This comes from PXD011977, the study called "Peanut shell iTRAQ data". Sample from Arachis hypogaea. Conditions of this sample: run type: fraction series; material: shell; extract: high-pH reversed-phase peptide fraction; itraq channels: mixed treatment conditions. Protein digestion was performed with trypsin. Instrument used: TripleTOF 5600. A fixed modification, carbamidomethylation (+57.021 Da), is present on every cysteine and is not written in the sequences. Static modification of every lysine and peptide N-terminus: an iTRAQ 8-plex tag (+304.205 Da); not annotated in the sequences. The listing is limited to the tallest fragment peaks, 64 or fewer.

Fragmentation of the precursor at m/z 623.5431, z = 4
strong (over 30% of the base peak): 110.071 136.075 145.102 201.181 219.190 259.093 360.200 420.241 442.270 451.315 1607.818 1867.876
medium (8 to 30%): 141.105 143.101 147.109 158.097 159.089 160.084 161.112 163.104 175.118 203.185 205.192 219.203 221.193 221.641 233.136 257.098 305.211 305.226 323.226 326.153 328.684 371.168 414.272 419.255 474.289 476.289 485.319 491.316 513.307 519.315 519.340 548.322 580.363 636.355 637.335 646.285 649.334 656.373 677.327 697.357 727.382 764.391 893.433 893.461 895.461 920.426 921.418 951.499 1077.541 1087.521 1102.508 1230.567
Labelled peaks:
ion	m/z
y1 +R	175.118
y4 +SIT	476.289
y6 +NH	727.382
b1 +D	420.241
b2 +V	519.315
b3 +H	656.373
b3++	328.684
b9++	646.285
a2	491.316
imm(H)	110.071
tag ion	305.211
Interpretation: DVHMGSCAELCAENHSITR 0.90
Molecular formula: C93[13C]7H163N32[15N]O35S3 | Calculated mass: 2490.1357 Da | Mass error: +3.1 ppm | Bonds covered: 7 of 18 | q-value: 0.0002 | Source protein: Acetoacetyl-coenzyme A thiolase (ACAT, A0A0R4UZT6) | Location: 164-182 | Protein's organism: Arachis hypogaea | Observed mass: 2490.143 Da